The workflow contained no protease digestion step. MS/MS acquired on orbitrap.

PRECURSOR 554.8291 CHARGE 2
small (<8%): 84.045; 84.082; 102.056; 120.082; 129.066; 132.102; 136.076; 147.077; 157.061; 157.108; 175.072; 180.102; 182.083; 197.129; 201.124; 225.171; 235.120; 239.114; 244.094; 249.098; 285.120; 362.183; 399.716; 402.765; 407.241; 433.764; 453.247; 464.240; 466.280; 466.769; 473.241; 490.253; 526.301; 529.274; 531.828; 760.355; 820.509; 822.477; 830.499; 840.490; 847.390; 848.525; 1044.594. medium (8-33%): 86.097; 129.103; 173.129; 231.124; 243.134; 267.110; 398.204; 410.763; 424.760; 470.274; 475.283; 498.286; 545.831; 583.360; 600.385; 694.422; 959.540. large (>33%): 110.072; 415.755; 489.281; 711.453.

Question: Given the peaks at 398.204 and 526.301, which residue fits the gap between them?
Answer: The match is lysine (K): gap 128.097, residue mass 128.095.

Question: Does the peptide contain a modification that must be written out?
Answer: No, none to report.

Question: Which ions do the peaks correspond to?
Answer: y1 = 132.10 | y3 = 398.20 | y4 = 526.30 | b4 = 470.27 | b5 = 583.36 | b6 = 711.45 | b7 2+ = 424.76 | b8 2+ = 489.28 | y2-H2O = 243.13 | b4-NH3 = 453.25 | b6-NH3 = 694.42 | b7-H2O = 830.50 | b7-H2O 2+ = 415.76 | b8-H2O = 959.54 | internal HE-CO = 239.11 | internal HE-H2O = 249.10 | internal HE = 267.11 | imm. E-H2O = 84.05 | imm. K-NH3 = 84.08 | imm. L/I = 86.10 | imm. E = 102.06 | imm. H = 110.07

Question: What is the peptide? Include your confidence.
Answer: RLAELKHEL
Match probability: 99%

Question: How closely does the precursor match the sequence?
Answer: A theoretical m/z of 554.8273 puts the error at +3.2 ppm.

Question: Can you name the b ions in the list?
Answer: b4, b5, b6, b7 and b8.